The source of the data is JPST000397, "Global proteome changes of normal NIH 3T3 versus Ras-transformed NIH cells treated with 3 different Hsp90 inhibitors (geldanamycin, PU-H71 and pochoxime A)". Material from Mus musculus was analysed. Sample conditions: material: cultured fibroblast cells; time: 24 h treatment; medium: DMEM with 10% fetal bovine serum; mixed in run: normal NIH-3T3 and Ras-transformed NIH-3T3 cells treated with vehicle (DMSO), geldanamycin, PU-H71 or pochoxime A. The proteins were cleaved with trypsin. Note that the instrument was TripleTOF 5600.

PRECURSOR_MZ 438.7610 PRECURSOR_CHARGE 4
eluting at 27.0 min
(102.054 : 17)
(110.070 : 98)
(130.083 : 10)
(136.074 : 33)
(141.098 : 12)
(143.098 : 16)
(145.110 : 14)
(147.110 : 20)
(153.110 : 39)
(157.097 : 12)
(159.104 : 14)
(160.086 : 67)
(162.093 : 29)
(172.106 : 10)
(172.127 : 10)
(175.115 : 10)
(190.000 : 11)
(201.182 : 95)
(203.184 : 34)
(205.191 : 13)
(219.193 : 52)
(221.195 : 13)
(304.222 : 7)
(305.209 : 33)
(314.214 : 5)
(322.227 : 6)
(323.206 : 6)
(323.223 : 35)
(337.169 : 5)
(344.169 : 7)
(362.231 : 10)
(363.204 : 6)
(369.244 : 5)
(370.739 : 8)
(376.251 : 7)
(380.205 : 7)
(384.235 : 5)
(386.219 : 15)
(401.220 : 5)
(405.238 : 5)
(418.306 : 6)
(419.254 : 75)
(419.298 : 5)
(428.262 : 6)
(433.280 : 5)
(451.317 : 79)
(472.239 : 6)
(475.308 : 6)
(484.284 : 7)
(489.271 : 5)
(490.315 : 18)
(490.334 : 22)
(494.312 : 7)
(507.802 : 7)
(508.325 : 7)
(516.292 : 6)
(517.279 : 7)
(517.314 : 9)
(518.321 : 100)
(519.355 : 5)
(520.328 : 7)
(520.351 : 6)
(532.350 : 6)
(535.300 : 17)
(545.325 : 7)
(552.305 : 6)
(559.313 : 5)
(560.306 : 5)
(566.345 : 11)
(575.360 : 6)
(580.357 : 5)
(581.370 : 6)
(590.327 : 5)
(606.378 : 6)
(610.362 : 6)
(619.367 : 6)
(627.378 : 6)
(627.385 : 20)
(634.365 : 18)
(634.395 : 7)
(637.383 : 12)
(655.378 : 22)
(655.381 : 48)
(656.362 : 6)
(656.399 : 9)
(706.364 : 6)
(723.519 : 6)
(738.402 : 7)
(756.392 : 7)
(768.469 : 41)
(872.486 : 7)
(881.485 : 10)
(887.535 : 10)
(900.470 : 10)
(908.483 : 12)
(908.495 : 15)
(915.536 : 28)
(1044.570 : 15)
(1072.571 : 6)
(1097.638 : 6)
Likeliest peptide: [iTRAQ8plex]-NVHLFVTGEK[iTRAQ8plex]
Match confidence: 0.99
Could also be: none
Formula: C66[13C]14H130N20[15N]2O21; Error: -2.4 ppm; Explained intensity: 37%; Backbone bonds with an ion: 9 of 9; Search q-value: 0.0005; Observed mass: 1751.015 Da; Order taken from the database: none
Peak assignments:
451.317 → y1
580.357 → y2
637.383 → y3
1097.638 → y7
419.254 → b1
518.321 → b2
655.381 → b3
768.469 → b4
915.536 → b5
507.802 → b6^2
619.367 → y3-H2O
490.334 → a2
627.385 → a3
887.535 → a5
102.054 → immonium E
110.070 → immonium H
305.209 → tag ion